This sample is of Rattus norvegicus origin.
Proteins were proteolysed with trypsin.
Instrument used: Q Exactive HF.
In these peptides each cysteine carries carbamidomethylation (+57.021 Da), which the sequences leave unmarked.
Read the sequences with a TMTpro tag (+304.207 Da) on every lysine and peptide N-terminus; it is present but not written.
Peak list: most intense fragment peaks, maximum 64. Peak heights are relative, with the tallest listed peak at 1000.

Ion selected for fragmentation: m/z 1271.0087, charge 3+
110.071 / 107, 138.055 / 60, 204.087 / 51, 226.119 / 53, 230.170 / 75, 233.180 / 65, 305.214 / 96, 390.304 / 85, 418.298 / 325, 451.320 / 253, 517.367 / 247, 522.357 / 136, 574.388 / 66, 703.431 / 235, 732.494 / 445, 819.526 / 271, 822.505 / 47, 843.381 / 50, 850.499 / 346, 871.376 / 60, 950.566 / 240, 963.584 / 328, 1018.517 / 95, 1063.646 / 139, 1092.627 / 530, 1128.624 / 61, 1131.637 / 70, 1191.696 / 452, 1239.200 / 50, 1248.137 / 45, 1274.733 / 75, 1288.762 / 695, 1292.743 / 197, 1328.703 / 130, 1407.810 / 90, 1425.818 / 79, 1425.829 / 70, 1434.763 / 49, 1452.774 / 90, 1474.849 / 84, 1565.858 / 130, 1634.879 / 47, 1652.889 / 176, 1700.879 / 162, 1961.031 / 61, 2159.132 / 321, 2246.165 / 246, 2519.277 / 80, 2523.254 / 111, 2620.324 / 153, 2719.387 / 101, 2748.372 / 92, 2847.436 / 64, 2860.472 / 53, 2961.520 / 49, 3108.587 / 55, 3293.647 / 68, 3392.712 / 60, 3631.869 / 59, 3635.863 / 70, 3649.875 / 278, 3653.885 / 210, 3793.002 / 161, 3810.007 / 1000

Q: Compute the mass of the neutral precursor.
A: 3810.004 Da; that is (m/z − 1.00728) times 3.

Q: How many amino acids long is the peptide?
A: 28 residues.

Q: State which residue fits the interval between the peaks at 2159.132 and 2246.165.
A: The match is serine (S): gap 87.033, residue mass 87.032.

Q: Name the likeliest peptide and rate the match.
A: LVGEFLEVTCISPTFICDHPQIMSPLAK
How sure: confident, 99%
Could also be: none found

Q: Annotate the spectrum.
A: 110.071 is Imm-H; 226.119 is internal PQ; 305.214 is intact tag; 390.304 is a1; 418.298 is b1; 451.320 is y1; 517.367 is b2; 522.357 is y2; 574.388 is b3; 703.431 is b4; 732.494 is y4; 819.526 is y5; 822.505 is a5; 850.499 is b5; 950.566 is y6; 963.584 is b6; 1063.646 is y7; 1092.627 is b7; 1191.696 is b8; 1274.733 is b9-H2O; 1288.762 is y9; 1292.743 is b9; 1407.810 is y10-H2O; 1425.818 is y10; 1434.763 is b10-H2O; 1452.774 is b10; 1565.858 is b11; 1634.879 is b12-H2O; 1652.889 is b12; 1700.879 is y12; 1961.031 is y14; 2159.132 is y16; 2246.165 is y17; 2519.277 is y19; 2523.254 is b19; 2620.324 is b20; 2719.387 is y21; 2748.372 is b21; 2961.520 is y23; 3108.587 is y24